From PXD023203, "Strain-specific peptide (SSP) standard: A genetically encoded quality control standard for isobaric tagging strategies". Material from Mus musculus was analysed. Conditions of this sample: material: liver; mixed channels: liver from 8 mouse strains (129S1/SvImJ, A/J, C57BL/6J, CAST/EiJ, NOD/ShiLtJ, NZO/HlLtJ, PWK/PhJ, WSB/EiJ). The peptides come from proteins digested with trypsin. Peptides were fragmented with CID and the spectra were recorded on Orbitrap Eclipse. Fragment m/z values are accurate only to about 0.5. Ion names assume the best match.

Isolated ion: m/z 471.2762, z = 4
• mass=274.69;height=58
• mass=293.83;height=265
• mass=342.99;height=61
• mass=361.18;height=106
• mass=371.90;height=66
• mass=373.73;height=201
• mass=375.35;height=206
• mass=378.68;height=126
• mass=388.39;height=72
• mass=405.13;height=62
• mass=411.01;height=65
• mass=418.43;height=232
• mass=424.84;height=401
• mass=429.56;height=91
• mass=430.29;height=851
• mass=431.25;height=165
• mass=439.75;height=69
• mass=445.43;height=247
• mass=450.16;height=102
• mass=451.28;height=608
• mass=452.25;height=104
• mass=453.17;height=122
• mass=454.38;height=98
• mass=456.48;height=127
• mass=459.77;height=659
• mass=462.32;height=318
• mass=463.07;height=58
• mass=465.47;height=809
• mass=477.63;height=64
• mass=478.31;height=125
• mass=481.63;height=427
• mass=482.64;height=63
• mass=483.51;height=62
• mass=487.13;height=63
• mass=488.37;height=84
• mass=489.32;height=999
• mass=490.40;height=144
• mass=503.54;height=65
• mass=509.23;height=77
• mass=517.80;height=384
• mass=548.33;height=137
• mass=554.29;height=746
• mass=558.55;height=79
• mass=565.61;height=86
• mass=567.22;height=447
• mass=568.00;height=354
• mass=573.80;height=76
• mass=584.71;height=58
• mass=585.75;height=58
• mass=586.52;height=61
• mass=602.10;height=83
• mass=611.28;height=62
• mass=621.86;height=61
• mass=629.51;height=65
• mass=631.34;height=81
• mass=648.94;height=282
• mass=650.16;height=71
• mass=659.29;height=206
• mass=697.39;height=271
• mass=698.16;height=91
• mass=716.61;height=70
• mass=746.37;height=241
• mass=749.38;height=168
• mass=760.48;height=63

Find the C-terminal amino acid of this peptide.
K, that is, lysine.

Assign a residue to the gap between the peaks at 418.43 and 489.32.
The residue mass of alanine (A) is 71.04, which matches the gap of 70.89.

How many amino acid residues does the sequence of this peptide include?
A total of 11 residues.

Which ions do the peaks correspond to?
451.28 y1 +K[+304.2071]
517.80 y6 2+
567.22 y7 2+ +V
378.68 y7 3+
648.94 y8 2+ +Y
697.39 y9 2+ +P
465.47 y9 3+
418.43 b1 +[+304.2071]-I
489.32 b2 +A
749.38 b4 +PY
424.84 b5 2+ +V
659.29 b9 2+
716.61 b10 2+ +N
548.33 y2-NH3
452.25 y1 13C
490.40 b2 13C

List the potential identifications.
[+304.2071]-IAPYVAHNFNK[+304.2071]
Posterior probability: 99%

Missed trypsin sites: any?
Zero.

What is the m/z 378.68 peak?
The identity of the m/z 378.68 peak is y7 3+: the last 7 residues (VAHNFNK), charge 3+.

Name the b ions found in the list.
b1, b2, b4, b5, b9 and b10.